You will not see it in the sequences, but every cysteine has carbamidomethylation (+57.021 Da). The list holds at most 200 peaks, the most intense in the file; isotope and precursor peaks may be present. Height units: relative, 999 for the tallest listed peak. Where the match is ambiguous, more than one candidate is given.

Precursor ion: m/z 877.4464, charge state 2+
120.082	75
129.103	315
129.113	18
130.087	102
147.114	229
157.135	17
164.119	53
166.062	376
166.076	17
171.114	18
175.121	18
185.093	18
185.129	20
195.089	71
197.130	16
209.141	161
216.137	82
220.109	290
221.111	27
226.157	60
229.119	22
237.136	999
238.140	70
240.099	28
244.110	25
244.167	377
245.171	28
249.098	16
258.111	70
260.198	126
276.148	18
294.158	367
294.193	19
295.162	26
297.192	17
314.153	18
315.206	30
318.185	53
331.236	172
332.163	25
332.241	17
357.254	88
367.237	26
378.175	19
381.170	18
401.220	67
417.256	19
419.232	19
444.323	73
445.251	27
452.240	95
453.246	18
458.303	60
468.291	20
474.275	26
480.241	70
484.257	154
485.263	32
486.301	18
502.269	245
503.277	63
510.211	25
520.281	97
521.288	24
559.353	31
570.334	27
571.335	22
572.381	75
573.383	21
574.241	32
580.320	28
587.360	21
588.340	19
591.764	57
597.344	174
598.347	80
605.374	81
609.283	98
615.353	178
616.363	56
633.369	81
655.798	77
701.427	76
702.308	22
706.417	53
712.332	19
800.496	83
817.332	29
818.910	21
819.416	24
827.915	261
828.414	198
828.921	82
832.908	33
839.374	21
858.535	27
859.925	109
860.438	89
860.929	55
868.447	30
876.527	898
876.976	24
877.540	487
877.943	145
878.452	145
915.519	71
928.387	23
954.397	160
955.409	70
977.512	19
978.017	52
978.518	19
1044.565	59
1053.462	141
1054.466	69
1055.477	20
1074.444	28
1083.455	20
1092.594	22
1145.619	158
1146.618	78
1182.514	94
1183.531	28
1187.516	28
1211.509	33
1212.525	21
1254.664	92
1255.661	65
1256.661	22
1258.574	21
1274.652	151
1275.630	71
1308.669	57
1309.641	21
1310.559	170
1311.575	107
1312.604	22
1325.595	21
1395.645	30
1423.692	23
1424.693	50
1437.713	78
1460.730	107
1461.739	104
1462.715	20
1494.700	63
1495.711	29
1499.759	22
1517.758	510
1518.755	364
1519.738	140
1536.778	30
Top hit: VHGWETEDVEQIAIK, 0.99
Elemental formula: C78H120N20O26
Error: +5.7 ppm
Share of listed intensity explained: 49%
Cleavages seen: 14 of 14
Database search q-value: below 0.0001
Fragment ions: y1-18 129.103; y1-17 130.087; y1 147.114; int(IA-28) 157.135; int(IA) 185.129; int(HG) 195.089; a2 209.141; int(VE) 229.119; b2 237.136; b2 iso1 238.140; int(EQ-18) 240.099; int(GW) 244.110; int(EQ) 258.111; y2 260.198; b3-18 276.148; b3 294.158; b3 iso1 295.162; y3 331.236; y3 iso1 332.241; int(HGW) 381.170; y4 444.323; b4 480.241; int(HGWE) 510.211; y5 572.381; y5 iso1 573.383; b10^2+ 591.764; b5 609.283; b11^2+ 655.798; y6 701.427; b12^2+ 712.332; y7 800.496; y14-18^2+ 818.910; y14-18^2+ iso1 819.416; y14^2+ 827.915; y14^2+ iso1 828.414; y14^2+ iso2 828.921; b7 839.374; parent-18^2+ 868.447; y8 915.519; b8 954.397; y9 1044.565; b9 1053.462; b9 iso1 1054.466; b9 iso2 1055.477; y10 1145.619; y10 iso1 1146.618; b10 1182.514; y11 1274.652; b11 1310.559; y12 1460.730; y12 iso1 1461.739; b13 1494.700; b13 iso1 1495.711; y13-18 1499.759; y13 1517.758; y13 iso1 1518.755

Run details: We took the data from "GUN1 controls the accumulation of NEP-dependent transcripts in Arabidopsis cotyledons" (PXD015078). The analysed material came from Arabidopsis thaliana. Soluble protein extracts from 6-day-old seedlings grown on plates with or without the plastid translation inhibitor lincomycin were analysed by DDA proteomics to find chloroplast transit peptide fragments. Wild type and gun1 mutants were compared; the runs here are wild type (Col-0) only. Conditions of this sample: strain: Col-0; genotype: wild type; material: seedlings (cotyledons); treatment: none (no lincomycin); time: 6 days after sowing; extract: soluble protein fraction. Proteolysis was carried out with trypsin. Spectra from Q Exactive.